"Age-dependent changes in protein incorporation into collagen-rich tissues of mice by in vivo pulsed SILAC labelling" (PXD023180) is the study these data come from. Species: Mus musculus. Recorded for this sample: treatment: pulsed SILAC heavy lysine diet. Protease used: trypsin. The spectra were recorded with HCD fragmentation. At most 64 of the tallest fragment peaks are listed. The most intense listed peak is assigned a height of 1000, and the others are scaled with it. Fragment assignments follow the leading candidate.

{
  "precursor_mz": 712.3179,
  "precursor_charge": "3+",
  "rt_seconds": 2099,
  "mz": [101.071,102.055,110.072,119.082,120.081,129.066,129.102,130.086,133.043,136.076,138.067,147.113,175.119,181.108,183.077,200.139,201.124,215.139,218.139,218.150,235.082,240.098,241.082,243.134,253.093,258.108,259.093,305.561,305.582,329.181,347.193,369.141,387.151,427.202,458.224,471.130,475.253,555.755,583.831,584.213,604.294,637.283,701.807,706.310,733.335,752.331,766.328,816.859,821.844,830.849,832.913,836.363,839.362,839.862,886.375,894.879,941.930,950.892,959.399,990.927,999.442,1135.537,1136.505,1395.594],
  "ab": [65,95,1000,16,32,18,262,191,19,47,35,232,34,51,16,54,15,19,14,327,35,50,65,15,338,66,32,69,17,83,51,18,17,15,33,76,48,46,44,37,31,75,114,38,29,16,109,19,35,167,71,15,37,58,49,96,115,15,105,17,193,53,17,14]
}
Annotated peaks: 147.113 (y1), 218.150 (y2), 347.193 (y3), 475.253 (y4), 604.294 (y5), 733.335 (y6), 832.913 (y13++), 941.930 (y15++), 999.442 (y16++), 253.093 (b2), 471.130 (b4), 584.213 (b5), 427.202 (b7++), 555.755 (b9++), 637.283 (b10++), 701.807 (b11++), 766.328 (b12++), 830.849 (b13++), 894.879 (b14++), 959.399 (b15++), 129.102 (y1-H2O), 130.086 (y1-NH3), 200.139 (y2-H2O), 201.124 (y2-NH3), 329.181 (y3-H2O), 458.224 (y4-NH3), 990.927 (y16-NH3++), 235.082 (b2-H2O), 821.844 (b13-H2O++), 950.892 (b15-NH3++), 706.310 (parent-H2O+++), 240.098 (internal EQ-H2O), 241.082 (internal EE-H2O), 258.108 (internal EQ), 259.093 (internal EE), 369.141 (internal EEQ-H2O), 387.151 (internal EEQ), 101.071 (imm Q), 102.055 (imm E), 110.072 (imm H), 136.076 (imm Y)
Likeliest peptide: HDCDLLREQYEEEQEAK
Posterior probability: 99%
Error: +2.1 ppm
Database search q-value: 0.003
Observed mass: 2133.932 Da
Order not fixed by the main ion series: C3-D4, L6-R7, E8-Q9